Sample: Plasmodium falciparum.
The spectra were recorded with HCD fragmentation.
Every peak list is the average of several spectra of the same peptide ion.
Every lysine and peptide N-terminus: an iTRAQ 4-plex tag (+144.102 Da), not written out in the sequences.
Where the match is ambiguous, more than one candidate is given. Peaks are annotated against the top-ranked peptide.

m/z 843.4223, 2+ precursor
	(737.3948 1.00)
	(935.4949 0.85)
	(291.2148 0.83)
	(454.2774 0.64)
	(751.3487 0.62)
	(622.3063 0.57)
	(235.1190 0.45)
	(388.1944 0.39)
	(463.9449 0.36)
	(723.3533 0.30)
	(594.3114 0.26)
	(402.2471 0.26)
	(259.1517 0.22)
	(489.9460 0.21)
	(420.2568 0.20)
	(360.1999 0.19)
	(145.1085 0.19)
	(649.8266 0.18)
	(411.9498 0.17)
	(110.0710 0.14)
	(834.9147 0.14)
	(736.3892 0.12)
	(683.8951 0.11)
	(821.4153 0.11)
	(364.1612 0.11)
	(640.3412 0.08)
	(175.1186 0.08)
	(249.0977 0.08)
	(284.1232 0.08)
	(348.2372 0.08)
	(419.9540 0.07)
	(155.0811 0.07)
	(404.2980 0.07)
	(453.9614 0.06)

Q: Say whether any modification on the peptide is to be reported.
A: No, there is none to report.

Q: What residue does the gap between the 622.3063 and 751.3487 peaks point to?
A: Taking the difference yields 129.0424, in agreement with glutamate (E), residue mass 129.0426.

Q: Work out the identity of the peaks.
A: y1 +K = 291.2148 | y2 +Y = 454.2774 | y4 +GE = 640.3412 | y5 +P = 737.3948 | y7 +PT = 935.4949 | y10^2 +PHE = 649.8266 | b1 +N = 259.1517 | b2 +E = 388.1944 | b4 +PH = 622.3063 | b5 +E = 751.3487 | y6-NH3 = 821.4153 | a2 = 360.1999 | a4 = 594.3114 | a5 = 723.3533 | prec-NH3^2 = 834.9147 | int. PG = 155.0811 | int. PH = 235.1190 | int. PGE = 284.1232 | int. EPH = 364.1612 | immonium H = 110.0710 | whole tag = 145.1085

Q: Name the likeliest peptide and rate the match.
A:
1) NEPHEPTPGEYK [99%]

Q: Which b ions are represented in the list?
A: b1, b2, b4 and b5.

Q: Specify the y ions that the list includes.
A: y1, y2, y4, y5, y7 and y10.

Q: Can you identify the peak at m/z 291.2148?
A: The peak at m/z 291.2148 is y1: the last residue (K), charge 1+.